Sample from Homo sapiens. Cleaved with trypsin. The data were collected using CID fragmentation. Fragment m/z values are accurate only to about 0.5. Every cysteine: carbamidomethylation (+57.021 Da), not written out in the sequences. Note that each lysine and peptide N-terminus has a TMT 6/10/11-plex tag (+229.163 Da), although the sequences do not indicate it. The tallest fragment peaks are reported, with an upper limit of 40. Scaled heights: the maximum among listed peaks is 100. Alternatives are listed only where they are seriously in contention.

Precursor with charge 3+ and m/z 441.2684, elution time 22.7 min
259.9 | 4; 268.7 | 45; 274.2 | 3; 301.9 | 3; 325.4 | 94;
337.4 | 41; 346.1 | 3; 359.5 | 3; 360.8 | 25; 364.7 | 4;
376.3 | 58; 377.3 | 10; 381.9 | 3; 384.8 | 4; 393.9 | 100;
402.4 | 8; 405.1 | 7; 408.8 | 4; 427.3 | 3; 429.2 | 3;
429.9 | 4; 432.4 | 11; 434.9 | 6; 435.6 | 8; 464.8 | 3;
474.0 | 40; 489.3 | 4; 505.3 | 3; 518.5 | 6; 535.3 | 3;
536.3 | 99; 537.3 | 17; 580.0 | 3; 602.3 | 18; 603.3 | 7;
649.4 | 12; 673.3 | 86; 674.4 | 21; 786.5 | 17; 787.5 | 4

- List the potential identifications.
  - VSSVALCK | firm, 99%

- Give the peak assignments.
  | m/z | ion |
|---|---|
| 268.7 | y2 2+ |
| 301.9 | b4 2+ |
| 325.4 | y3 2+ |
| 337.4 | b5 2+ |
| 360.8 | y4 2+ |
| 376.3 | y1 |
| 377.3 | y1 M+1 |
| 393.9 | b6 2+ |
| 435.6 | parent-H2O 3+ |
| 474.0 | b7 2+ |
| 536.3 | y2 |
| 537.3 | y2 M+1 |
| 602.3 | b4 |
| 603.3 | b4 M+1 |
| 649.4 | y3 |
| 673.3 | b5 |
| 674.4 | b5 M+1 |
| 786.5 | b6 |
| 787.5 | b6 M+1 |

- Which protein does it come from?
  Importin-9 (IPO9, Q96P70), residues 858 to 865.

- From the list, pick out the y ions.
  y1, y2, y3 and y4.